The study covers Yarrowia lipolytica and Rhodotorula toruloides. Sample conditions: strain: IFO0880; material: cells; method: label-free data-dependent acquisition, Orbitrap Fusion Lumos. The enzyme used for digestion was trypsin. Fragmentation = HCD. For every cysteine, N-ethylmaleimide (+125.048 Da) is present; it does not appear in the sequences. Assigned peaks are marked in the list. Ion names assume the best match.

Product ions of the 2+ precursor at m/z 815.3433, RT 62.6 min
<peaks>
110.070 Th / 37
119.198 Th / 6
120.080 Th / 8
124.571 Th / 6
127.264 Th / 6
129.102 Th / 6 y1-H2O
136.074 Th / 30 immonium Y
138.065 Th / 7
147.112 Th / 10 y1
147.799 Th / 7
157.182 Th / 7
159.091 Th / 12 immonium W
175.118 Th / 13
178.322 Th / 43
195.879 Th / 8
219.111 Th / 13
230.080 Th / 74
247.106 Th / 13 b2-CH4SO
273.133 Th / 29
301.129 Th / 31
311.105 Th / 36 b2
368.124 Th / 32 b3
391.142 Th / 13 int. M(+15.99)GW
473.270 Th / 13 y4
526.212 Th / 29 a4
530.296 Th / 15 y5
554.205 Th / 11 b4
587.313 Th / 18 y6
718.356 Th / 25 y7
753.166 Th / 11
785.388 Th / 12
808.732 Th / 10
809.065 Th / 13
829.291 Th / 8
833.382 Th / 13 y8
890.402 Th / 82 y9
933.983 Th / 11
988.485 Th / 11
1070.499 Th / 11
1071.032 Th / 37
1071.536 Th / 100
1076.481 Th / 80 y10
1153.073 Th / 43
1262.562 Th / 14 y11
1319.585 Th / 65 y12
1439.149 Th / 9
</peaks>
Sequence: YM(+15.99)GWWGDMGGPTQK, probability 99%
Mods: oxidation on M2
Chemical formula: C73H100N18O21S2
Monoisotopic mass: 1628.6752 Da
Precursor error: -1.9 ppm
Bond coverage: 10 of 13
Neutral mass: 1628.672 Da